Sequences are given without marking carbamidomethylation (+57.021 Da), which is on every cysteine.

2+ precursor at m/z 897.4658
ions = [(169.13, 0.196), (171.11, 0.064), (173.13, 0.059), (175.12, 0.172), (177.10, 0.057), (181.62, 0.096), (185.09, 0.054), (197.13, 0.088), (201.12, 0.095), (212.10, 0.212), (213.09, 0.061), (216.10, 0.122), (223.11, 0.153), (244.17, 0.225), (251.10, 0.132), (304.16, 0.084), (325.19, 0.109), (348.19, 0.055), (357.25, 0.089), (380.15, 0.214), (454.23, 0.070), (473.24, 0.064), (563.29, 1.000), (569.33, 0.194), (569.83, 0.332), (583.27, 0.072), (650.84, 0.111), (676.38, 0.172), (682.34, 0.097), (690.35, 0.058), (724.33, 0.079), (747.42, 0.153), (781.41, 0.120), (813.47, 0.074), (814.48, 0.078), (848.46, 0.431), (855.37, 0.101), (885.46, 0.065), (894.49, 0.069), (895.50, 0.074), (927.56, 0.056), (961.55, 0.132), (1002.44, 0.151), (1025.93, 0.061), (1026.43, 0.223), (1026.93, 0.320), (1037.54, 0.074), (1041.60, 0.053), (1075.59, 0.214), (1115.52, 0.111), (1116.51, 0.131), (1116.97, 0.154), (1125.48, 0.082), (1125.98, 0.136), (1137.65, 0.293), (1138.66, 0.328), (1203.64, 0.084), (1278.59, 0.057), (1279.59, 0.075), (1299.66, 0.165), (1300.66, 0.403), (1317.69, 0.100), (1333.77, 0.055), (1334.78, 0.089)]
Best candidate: SLFENQNITAIPSGFR
Match confidence: 99%
Formula: C80H124N22O25; Calculated monoisotopic mass: 1792.9108 Da; Error: +3.5 ppm; Bonds covered: 11 of 15; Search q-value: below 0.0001; Observed mass: 1792.917 Da; Stretches of unproven order: S1-L2, P12-F15
Identified fragments:
y1 175.12
y5 563.29
y6 676.38
y7 747.42
y8 848.46
y9 961.55
y10 1075.59
y11 1203.64
y12 1317.69
b2 201.12
b3 348.19
y12-NH3 1300.66
y12-NH3(2+) 650.84
a2 173.13
Apparently also in the isolation window: SQKEEDEQEDLTKDMEDPTPVPNIEEVVLPK [z=4] - b2 216.10, y2 244.17, y3 357.25, b4 473.24, y7 813.47, y10 1137.65, y12 1333.77

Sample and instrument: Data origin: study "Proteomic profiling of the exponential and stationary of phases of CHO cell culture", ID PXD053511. Species of origin: Cricetulus griseus. Digestion enzyme: trypsin. Acquisition details: instrument Orbitrap Eclipse, fragmentation HCD.